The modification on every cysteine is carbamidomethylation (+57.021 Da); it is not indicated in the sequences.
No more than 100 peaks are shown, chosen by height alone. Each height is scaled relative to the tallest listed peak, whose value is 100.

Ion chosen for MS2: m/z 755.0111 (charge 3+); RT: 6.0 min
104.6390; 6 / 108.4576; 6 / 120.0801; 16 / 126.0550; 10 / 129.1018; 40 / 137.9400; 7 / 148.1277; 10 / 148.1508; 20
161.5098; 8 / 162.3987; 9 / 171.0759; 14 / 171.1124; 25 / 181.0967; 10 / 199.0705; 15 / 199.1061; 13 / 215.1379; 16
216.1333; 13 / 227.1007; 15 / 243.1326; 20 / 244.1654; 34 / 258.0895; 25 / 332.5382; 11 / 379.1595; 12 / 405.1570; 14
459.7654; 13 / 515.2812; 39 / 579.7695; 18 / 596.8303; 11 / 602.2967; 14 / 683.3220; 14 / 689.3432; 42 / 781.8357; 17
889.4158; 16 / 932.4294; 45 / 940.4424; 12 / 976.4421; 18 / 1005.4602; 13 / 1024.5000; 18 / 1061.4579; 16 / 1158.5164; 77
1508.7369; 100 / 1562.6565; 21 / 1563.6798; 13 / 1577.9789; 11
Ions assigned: 244.1654 is y2; 515.2812 is y5; 689.3432 is y7; 932.4294 is y9; 1061.4579 is y10; 1158.5164 is y11; 579.7695 is y11++; 1562.6565 is y14; 781.8357 is y14++; 889.4158 is y16++; 129.1018 is y1-H2O; 199.0705 is b2-H2O; 683.3220 is b7-H2O; 405.1570 is PCF internal; 120.0801 is immonium F
Candidates, best first:
- ESPTASKPCFPENESSPSSPK, probability 90%
Modified residues: only the fixed ones; Formula: C95H147N25O37S; Mass error: +0.2 ppm; Intensity explained: 47%; Backbone bonds with an ion: 8 of 20; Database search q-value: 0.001; Order not fixed by the main ion series: E1-A5, S6-K7, P8-F10, N13-E14, P17-S19, P20-K21

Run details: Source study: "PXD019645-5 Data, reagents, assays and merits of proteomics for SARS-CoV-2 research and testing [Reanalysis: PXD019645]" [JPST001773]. The digest was prepared with trypsin. Measurements were performed with Orbitrap Fusion Lumos as the instrument.